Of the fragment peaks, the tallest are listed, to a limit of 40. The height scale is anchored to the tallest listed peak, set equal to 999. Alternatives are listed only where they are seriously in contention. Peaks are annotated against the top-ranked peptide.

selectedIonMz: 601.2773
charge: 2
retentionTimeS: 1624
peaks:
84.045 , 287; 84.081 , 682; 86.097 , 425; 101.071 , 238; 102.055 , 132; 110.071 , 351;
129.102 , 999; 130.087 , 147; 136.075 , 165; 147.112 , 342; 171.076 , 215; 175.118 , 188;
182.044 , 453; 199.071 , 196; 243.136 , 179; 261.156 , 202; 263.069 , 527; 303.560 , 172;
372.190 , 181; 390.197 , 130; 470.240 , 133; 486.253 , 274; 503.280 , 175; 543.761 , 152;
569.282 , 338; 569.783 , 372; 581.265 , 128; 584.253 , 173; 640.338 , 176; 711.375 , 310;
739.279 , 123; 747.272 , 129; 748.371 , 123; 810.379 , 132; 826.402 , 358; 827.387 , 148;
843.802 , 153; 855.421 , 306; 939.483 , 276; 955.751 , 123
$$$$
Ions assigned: 84.045 is E-H2O immonium | 84.081 is K-NH3 immonium | 86.097 is L/I immonium | 102.055 is E immonium | 110.071 is H immonium | 129.102 is y1-H2O | 130.087 is y1-NH3 | 147.112 is y1 | 199.071 is b2-CH4SO | 261.156 is y2 | 263.069 is b2 | 372.190 is y3-H2O | 390.197 is y3 | 470.240 is y8^2 | 486.253 is y4-NH3 | 503.280 is y4 | 543.761 is y9^2 | 640.338 is y5 | 711.375 is y6 | 826.402 is y7 | 939.483 is y8
Leading candidate: DM[Oxidation]LDAHLENK (prob. 99%)
Modifications: oxidation on M2 | Calculated monoisotopic mass: 1200.5445 Da | Error: -3.7 ppm | Bond coverage: 9 of 9 | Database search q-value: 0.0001 | Organism: Bos taurus | Precursor neutral mass: 1200.540 Da

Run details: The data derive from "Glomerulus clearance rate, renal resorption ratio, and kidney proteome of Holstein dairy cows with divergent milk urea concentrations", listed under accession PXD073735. organism=Bos taurus. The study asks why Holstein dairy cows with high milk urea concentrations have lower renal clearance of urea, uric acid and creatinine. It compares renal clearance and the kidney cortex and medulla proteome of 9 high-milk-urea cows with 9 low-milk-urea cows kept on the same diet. Recorded for this sample: strain: German Holstein; material: kidney cortex and medulla; medium: total mixed ration, 15% crude protein. Digestion: trypsin. Instrument of acquisition: Q Exactive HF.